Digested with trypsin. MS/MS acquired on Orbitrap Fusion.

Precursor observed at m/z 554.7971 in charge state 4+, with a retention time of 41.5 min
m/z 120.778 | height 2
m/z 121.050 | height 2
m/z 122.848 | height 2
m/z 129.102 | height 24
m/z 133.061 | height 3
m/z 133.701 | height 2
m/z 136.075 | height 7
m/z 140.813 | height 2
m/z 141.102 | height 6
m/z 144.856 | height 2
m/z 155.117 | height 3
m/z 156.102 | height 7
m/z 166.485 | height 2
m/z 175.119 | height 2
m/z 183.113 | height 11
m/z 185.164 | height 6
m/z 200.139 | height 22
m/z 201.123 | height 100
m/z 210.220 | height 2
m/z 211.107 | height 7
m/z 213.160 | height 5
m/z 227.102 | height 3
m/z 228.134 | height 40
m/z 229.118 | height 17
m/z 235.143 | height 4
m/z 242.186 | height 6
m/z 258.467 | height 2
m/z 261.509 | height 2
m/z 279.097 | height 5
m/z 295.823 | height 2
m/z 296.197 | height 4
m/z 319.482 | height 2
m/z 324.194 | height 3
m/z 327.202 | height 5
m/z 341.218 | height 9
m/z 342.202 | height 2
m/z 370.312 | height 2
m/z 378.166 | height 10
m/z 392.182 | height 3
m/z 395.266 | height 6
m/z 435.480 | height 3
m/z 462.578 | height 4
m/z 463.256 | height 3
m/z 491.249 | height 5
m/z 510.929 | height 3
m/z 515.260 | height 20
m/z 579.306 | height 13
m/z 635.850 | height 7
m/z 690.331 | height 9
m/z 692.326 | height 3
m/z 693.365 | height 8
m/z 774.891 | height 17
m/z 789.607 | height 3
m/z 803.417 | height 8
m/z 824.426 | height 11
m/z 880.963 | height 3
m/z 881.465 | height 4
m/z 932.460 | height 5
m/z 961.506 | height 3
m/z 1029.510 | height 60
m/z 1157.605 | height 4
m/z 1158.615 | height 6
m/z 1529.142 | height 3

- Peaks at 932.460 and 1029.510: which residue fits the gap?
  Gap: 97.050 | Match: proline (P) | Residue mass: 97.053

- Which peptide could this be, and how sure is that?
  DILNLVYDIKPELHTNYR (confidence 99%)

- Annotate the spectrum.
  y1	175.119
y5	690.331
y6	803.417
y7	932.460
y8	1029.510
y8++	515.260
y9	1157.605
y9++	579.306
y10++	635.850
y11++	693.365
y11+++	462.578
y12++	774.891
y13++	824.426
y14++	880.963
b2	229.118
b3	342.202
b2-H2O	211.107
b3-H2O	324.194
a2	201.123
internal LV-CO	185.164
internal LN-CO	200.139
internal LV	213.160
internal PE	227.102
internal LN	228.134
internal IK	242.186
internal YD	279.097
internal NLV	327.202
internal ILN	341.218
internal VYD	378.166
internal YDI	392.182
internal LVYD	491.249
immonium Y	136.075
y14++ 13C	881.465

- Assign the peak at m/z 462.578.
  The ion y11+++ gives the peak at m/z 462.578; it corresponds to the last 11 residues (DIKPELHTNYR), charge 3+.

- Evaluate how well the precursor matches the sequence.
  The error is -2.0 ppm relative to the theoretical m/z of 554.7982.

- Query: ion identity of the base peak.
  That peak, m/z 201.123, is a2: the first 2 residues (DI), charge 1+, minus CO.